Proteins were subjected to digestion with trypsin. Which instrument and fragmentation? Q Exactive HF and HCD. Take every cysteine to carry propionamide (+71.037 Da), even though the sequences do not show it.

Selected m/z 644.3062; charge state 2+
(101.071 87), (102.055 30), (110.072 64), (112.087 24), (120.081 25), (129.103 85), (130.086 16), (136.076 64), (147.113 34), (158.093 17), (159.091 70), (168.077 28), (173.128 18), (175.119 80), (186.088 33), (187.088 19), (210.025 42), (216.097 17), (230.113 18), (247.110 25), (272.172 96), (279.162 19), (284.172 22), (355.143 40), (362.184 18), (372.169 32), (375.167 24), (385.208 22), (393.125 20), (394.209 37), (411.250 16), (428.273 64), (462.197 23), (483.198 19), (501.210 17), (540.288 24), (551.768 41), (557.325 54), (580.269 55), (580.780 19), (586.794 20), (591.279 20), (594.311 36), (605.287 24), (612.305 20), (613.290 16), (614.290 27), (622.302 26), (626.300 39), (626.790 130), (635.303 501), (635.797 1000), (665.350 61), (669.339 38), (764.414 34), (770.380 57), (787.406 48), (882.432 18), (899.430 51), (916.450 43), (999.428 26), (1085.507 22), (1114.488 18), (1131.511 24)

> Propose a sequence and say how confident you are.
QGWETEERPR
Probability: 99%
Other contenders: none

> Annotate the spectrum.
y1 175.119; y2 272.172; y3 428.273; y6 787.406; y6^2 394.209; y7 916.450; y8^2 551.768; b2 186.088; b3 372.169; b4 501.210; y3-NH3 411.250; y4-NH3 540.288; y6-NH3 770.380; y7-NH3 899.430; y8-NH3 1085.507; b2-H2O 168.077; b3-NH3 355.143; b4-H2O 483.198; a1 101.071; a2 158.093; parent-H2O^2 635.303; parent-NH3^2 635.797; imm(E) 102.055; imm(R-NH3) 112.087; imm(W) 159.091

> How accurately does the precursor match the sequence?
The m/z should be 644.3075 in theory, so the error is -2.0 ppm.